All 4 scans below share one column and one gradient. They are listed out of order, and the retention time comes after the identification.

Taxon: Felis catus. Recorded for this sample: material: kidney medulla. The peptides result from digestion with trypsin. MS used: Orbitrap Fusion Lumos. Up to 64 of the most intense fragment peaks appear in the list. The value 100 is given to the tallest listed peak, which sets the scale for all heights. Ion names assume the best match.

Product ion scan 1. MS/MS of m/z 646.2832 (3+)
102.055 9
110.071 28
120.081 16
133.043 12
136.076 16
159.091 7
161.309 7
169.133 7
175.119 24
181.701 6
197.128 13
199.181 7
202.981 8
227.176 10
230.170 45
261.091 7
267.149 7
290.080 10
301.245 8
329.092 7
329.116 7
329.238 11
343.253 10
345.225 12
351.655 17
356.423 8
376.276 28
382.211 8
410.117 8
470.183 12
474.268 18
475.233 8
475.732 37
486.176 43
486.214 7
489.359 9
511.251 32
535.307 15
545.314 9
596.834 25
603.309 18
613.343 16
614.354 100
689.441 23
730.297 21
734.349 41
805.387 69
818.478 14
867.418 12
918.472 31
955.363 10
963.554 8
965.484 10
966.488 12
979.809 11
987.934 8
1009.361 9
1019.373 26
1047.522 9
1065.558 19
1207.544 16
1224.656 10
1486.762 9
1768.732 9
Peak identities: 175.12 [y1 +R] | 345.23 [y3 +AV] | 474.27 [y4 +E] | 603.31 [y5 +E] | 734.35 [y6 +M] | 805.39 [y7 +A] | 918.47 [y8 +I] | 1047.52 [y9 +E] | 1207.54 [y10 +C[Carbamidomethyl]] | 486.18 [b4] | 730.30 [b6 +PF] | 1019.37 [b8 +C[Carbamidomethyl]E] | 102.06 [imm(E)] | 110.07 [imm(H)] | 120.08 [imm(F)] | 133.04 [imm(C(cam))]
Sequence: HSM[Oxidation]NPFC[Carbamidomethyl]EIAMEEAVR
Posterior probability: 0.98
Recorded at 86.8 min

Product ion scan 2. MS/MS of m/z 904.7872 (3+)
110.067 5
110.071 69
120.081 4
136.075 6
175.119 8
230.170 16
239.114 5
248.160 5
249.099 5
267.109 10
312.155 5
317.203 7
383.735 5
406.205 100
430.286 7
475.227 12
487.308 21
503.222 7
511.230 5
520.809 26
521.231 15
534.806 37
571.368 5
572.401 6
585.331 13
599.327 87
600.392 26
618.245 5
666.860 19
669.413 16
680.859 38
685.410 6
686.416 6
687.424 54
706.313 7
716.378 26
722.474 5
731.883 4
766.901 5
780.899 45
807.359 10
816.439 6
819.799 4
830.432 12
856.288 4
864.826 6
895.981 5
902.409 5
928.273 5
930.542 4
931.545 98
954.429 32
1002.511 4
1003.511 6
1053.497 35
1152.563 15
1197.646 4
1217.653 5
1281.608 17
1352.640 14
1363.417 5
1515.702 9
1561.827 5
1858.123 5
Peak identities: 175.12 [y1 +R] | 406.21 [y4 +SGS] | 521.23 [y5 +N[Deamidated]] | 706.31 [y7 +AN] | 807.36 [y8 +T] | 954.43 [y9 +F] | 1053.50 [y10 +V] | 1152.56 [y11 +V] | 1281.61 [y12 +E] | 1352.64 [y13 +A] | 1515.70 [y14 +Y] | 317.20 [b1 +[TMT6plex]-S] | 430.29 [b2 +L] | 487.31 [b3 +G] | 600.39 [b4 +I] | 687.42 [b5 +S] | 931.55 [b7 +PF] | 534.81 [b8++ +H] | 1197.65 [b9 +E] | 599.33 [b9++] | 680.86 [b10++ +Y] | 716.38 [b11++ +A] | 780.90 [b12++ +E] | 830.43 [b13++ +V] | 503.22 [y5-H2O] | 618.25 [y6-NH3] | 669.41 [b5-H2O] | 572.40 [a4] | 239.11 [internal-HE-CO] | 249.10 [internal-HE-H2O] | 267.11 [internal-HE] | 511.23 [internal-PFHE] | 110.07 [imm(H)] | 120.08 [imm(F)] | 136.08 [imm(Y)] | 230.17 [whole tag]
Sequence: [TMT6plex]-SLGISPFHEYAEVVFTANN[Deamidated]SGSR
Posterior probability: 0.98
Recorded at 136.7 min

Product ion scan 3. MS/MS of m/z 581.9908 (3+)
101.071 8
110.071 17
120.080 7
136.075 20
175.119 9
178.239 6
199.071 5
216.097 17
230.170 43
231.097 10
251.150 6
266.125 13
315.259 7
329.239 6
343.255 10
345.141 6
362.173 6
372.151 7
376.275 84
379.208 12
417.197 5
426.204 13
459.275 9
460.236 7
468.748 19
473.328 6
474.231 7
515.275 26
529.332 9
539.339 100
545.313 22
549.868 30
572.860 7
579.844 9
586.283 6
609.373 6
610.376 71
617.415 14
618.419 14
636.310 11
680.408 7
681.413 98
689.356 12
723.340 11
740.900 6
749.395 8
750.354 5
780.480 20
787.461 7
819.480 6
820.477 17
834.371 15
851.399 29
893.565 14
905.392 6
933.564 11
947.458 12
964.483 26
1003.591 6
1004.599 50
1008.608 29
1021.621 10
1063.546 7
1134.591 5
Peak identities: 376.28 [y1 +K[TMT6plex]] | 539.34 [y2 +Y] | 610.38 [y3 +A] | 681.41 [y4 +A] | 780.48 [y5 +V] | 893.57 [y6 +L] | 1021.62 [y7 +Q] | 579.84 [y8++ +H] | 216.10 [b2 +TN] | 345.14 [b3 +E] | 586.28 [b5 +QI] | 723.34 [b6 +H] | 362.17 [b6++] | 851.40 [b7 +Q] | 426.20 [b7++] | 964.48 [b8 +L] | 1063.55 [b9 +V] | 1134.59 [b10 +A] | 1004.60 [y7-NH3] | 199.07 [b2-NH3] | 834.37 [b7-NH3] | 417.20 [b7-H2O++] | 947.46 [b8-NH3] | 474.23 [b8-NH3++] | 251.15 [internal-IH] | 266.13 [internal-HQ] | 372.15 [internal-NEQ] | 379.21 [internal-QIH] | 101.07 [imm(Q)] | 110.07 [imm(H)] | 136.08 [imm(Y)] | 230.17 [whole tag]
Sequence: TNEQIHQLVAAYK[TMT6plex]
Posterior probability: 0.99
Recorded at 47.7 min

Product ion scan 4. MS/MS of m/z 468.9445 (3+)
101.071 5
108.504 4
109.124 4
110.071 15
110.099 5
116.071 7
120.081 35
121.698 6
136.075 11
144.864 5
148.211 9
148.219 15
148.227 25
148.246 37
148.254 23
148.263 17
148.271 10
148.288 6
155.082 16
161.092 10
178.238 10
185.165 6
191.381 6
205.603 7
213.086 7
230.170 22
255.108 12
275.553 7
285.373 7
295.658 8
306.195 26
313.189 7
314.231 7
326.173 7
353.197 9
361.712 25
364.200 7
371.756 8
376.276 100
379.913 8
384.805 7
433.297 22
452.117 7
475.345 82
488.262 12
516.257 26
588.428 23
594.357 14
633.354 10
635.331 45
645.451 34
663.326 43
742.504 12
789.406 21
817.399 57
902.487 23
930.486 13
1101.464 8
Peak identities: 376.28 [y1 +K[TMT6plex]] | 475.35 [y2 +V] | 588.43 [y3 +L] | 645.45 [y4 +G] | 742.50 [y5 +P] | 371.76 [y5++] | 516.26 [b4] | 663.33 [b5 +F] | 817.40 [b7 +PG] | 930.49 [b8 +L] | 255.11 [b2-NH3] | 488.26 [a4] | 635.33 [a5] | 789.41 [a7] | 902.49 [a8] | 155.08 [internal-PG] | 120.08 [imm(F)] | 230.17 [whole tag]
Sequence: DRPFFPGLVK[TMT6plex]
Posterior probability: 0.99
Recorded at 94.6 min